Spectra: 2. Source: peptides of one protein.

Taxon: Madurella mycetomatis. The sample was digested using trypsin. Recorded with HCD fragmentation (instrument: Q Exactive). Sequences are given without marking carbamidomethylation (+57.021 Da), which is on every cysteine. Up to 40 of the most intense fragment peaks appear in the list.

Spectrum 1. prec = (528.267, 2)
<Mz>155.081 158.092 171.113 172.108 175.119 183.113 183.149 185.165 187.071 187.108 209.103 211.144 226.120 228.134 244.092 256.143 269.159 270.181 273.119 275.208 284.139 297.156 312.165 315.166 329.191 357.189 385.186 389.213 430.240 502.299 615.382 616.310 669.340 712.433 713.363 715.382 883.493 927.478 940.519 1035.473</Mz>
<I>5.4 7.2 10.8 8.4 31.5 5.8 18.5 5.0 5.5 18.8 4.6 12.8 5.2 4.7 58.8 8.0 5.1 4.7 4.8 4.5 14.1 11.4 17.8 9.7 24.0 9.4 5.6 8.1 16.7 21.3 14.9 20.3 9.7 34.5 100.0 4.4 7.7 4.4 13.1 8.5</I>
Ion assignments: 175.119 y1 | 329.191 y3 | 430.240 y4 | 616.310 y5 | 713.363 y6 | 357.189 y6^2 | 927.478 y8 | 244.092 b3 | 158.092 y1-NH3 | 312.165 y3-NH3 | 155.081 int. PG | 187.071 int. AD | 256.143 int. PW-CO | 284.139 int. PW | 385.186 int. PWT
Peptide call: GADVPWTPGR (prob. 0.99)

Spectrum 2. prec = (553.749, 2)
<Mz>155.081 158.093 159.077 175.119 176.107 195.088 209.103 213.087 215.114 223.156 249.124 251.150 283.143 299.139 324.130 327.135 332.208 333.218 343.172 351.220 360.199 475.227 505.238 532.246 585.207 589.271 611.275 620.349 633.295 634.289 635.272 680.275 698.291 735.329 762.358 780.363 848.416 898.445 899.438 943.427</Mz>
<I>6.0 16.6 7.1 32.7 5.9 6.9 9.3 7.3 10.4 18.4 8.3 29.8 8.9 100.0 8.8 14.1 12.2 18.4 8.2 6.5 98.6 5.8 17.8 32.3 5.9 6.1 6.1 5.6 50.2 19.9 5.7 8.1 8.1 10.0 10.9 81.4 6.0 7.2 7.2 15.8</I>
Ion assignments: 175.119 y1 | 360.199 y4 | 475.227 y5 | 532.246 y6 | 633.295 y7 | 780.363 y8 | 943.427 y9 | 327.135 b2 | 158.093 y1-NH3 | 215.114 y2-NH3 | 343.172 y4-NH3 | 762.358 y8-H2O | 299.139 a2 | 159.077 int. TG | 249.124 int. FT
Peptide call: YYFTGDGAGR (prob. 0.99)

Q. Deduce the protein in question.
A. Acetyl-coenzyme A synthetase (MMYC01_200730, A0A175WGR3).

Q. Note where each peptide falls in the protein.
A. GADVPWTPGR (230-239), YYFTGDGAGR (502-511).

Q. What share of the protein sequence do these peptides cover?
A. They cover 20 of 658 residues (3%).